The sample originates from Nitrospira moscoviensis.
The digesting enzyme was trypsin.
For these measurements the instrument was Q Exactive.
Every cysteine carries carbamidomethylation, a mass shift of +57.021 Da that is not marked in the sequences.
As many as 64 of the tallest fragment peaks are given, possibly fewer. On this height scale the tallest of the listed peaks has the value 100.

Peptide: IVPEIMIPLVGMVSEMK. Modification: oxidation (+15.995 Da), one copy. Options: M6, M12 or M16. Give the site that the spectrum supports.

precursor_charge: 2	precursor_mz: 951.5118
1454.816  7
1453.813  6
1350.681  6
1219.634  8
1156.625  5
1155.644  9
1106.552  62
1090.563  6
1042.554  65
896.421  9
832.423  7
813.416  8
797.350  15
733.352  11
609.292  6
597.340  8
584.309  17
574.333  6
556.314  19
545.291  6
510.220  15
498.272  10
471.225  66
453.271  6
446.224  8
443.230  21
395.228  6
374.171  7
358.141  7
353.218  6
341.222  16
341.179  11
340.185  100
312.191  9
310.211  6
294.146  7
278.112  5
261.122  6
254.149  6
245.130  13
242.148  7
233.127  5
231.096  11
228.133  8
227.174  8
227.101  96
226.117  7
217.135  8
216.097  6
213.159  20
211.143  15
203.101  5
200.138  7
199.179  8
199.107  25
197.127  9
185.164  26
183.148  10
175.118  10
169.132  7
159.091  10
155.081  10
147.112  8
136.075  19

y(2) at 294.146, y(4) at 510.220 and y(5) at 609.292: consistent with M16, not with M12. M16 accounts for y(4) at 510.220, y(7) at 797.350 and y(10) at 1106.552, which M6 cannot do. So it is M16: IVPEIMIPLVGMVSEM[+15.9949]K.

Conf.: 99%
Ion assignments: y(10)-CH4SO at 1042.554; y(10) at 1106.552; a(2) at 185.164; b(2) at 213.159; y(4) at 510.220; y(7) at 797.350; y(7)-CH4SO at 733.352; y(8) at 896.421; y(11)-CH4SO at 1155.644; y(1) at 147.112; y(4)-CH4SO at 446.224; y(11) at 1219.634; y(8)-CH4SO at 832.423; y(2) at 294.146; b(3) at 310.211; y(5) at 609.292; y(12) at 1350.681; y(5)-CH4SO at 545.291